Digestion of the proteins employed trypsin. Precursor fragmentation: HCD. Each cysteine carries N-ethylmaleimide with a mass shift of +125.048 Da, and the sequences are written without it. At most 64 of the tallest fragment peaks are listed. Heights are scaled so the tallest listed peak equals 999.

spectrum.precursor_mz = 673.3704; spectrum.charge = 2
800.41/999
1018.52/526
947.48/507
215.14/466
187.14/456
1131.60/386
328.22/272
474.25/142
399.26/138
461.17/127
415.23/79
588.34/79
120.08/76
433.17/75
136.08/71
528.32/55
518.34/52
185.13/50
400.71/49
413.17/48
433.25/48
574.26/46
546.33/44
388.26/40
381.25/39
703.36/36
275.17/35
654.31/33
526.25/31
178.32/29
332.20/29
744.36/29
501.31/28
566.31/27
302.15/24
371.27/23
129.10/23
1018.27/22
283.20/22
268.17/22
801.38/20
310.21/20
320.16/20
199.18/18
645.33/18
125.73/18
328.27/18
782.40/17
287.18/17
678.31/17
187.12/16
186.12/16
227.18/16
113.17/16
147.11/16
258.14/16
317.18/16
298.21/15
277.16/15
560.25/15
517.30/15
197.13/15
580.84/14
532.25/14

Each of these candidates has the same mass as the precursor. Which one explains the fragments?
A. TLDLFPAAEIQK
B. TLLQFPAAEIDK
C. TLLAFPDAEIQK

C = TLLAFPDAEIQK. b and y ions matched to peaks: 8 for A, 6 for B and 17 for C.

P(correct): 99%
Marked peaks: 800.41 y7, 1018.52 y9, 947.48 y8, 215.14 b2, 187.14 a2, 1131.60 y10, 328.22 b3, 474.25 y8 2+, 399.26 b4, 588.34 y5, 120.08 immonium F, 528.32 b5-H2O, 518.34 a5, 185.13 int(LA), 400.71 y7 2+, 413.17 int(PDAE), 546.33 b5, 388.26 y3, 381.25 b4-H2O, 703.36 y6, 275.17 y2, 654.31 int(PDAEIQ), 526.25 int(PDAEI), 332.20 int(LAF), 566.31 y10 2+, 371.27 a4, 129.10 y1-H2O, 310.21 b3-H2O, 199.18 int(LL-CO), 782.40 y7-H2O, 227.18 int(LL), 147.11 y1, 258.14 y2-NH3, 298.21 int(LLA), 517.30 y4, 197.13 b2-H2O